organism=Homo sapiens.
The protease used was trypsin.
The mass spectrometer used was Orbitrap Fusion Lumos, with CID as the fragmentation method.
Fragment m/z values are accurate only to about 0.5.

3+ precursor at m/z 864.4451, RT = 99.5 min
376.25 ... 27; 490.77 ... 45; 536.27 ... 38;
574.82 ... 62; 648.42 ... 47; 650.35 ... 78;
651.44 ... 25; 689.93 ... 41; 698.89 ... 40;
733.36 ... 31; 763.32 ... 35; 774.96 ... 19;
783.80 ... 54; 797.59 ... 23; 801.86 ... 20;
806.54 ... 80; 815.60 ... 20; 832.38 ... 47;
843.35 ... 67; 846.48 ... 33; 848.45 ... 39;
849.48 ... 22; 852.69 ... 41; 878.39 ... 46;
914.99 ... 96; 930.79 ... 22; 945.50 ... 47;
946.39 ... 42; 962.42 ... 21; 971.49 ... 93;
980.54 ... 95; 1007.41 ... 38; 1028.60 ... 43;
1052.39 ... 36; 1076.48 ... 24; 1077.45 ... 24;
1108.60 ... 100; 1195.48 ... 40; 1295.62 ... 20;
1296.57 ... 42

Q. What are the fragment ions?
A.
y1	376.25
y2	536.27
y3	650.35
y4	763.32
y5	878.39
y6	1007.41
y8	1195.48
y9	1296.57
y12^2	806.54
b8	980.54
b8^2	490.77
b10^2	574.82
b11	1295.62
b11^2	648.42
b12^2	698.89
b16^2	914.99
b17^2	971.49
b18^2	1028.60
y12-18^2	797.59
b17-18^2 or b8-18	962.42
b9 or y18^2	1077.45
y7 or b19^2	1108.60
y3 iso1	651.44

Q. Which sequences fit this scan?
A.
1. [TMT6plex]-AHSLGGLDPAFTSTEDLNC[Carbamidomethyl]K[TMT6plex] (prob. 0.99)

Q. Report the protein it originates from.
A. Signal-induced proliferation-associated 1-like protein 3 (SIPA1L3, O60292), residues 389 to 408.

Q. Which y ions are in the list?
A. y1, y2, y3, y4, y5, y6, y8, y9 and y12.

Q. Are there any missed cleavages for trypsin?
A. Zero missed sites.